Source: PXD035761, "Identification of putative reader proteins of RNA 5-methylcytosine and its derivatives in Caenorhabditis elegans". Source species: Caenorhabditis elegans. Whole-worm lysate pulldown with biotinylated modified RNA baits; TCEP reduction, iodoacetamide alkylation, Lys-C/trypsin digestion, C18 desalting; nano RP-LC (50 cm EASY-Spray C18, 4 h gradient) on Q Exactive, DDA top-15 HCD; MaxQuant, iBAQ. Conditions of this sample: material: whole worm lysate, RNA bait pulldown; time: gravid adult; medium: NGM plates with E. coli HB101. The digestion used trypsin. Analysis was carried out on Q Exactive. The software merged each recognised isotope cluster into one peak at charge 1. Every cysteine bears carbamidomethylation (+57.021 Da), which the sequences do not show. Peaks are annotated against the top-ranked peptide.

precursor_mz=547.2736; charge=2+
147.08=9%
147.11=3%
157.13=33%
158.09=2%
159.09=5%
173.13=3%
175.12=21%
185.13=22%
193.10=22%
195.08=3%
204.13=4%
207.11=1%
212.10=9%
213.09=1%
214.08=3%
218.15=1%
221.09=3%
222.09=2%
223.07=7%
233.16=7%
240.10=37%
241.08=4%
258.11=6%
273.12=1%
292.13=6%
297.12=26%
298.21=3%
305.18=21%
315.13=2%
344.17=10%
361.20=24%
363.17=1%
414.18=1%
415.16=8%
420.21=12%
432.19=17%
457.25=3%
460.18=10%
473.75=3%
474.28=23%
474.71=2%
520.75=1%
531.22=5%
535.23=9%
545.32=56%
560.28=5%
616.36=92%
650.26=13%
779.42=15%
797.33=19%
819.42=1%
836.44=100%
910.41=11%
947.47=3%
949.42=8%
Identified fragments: 175.12 (y(1)+ +R), 361.20 (y(2)+ +W), 474.28 (y(3)+ +L), 545.32 (y(4)+ +A), 616.36 (y(5)+ +A), 779.42 (y(6)+ +Y), 836.44 (y(7)+ +G), 258.11 (b(2)+ +EQ), 315.13 (b(3)+ +G), 158.09 (y(1)-NH3+), 344.17 (y(2)-NH3+), 457.25 (y(3)-NH3+), 819.42 (y(7)-NH3+), 947.47 (y(8)-NH3+), 240.10 (b(2)-H2O+), 241.08 (b(2)-NH3+), 297.12 (b(3)-H2O+), 460.18 (b(4)-H2O+), 531.22 (b(5)-H2O+), 157.13 (int(AL-CO)), 185.13 (int(AL)), 193.10 (int(GY-CO)), 221.09 (int(GY)), 292.13 (int(GYA)), 363.17 (int(GYAA)), 159.09 (immonium W)
Interpretation: EQGYAALWR (99%)
PTMs: none; Explained intensity: 74%; Neutral mass: 1092.533 Da; Residues whose order the peaks leave open: E1-Q2